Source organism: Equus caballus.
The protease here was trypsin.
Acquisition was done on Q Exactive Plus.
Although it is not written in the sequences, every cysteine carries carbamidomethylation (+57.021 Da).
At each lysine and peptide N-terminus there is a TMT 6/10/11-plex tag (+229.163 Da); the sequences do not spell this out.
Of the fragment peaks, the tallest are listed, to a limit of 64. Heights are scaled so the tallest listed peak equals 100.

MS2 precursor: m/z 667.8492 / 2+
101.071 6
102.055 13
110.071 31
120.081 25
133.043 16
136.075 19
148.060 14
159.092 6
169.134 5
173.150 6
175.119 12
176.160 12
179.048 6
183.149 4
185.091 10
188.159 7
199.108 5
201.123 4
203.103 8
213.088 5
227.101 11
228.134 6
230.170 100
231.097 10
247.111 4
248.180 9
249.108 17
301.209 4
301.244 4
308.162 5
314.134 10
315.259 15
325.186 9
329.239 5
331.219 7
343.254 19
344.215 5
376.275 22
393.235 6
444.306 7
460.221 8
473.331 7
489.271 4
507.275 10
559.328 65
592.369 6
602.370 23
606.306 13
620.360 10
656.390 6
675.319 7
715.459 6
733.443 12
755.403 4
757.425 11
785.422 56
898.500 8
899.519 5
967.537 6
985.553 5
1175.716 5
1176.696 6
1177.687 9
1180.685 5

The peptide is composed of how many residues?
Residue count: 10.

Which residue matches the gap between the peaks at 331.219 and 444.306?
The distance between the peaks is 113.087, which fits the residue mass of leucine or isoleucine (L/I), 113.084.

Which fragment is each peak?
- 148.060: y(1)
- 249.108: y(2)
- 331.219: b(1)
- 444.306: b(2)
- 559.328: b(3)
- 656.390: b(4)
- 785.422: b(5)
- 898.500: b(6)
- 985.553: b(7)
- 231.097: y(2)-H2O
- 967.537: b(7)-H2O
- 757.425: a(5)
- 102.055: imm(E)
- 230.170: whole tag

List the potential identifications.
TLDPELSTTE 99%

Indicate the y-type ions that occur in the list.
y1 and y2.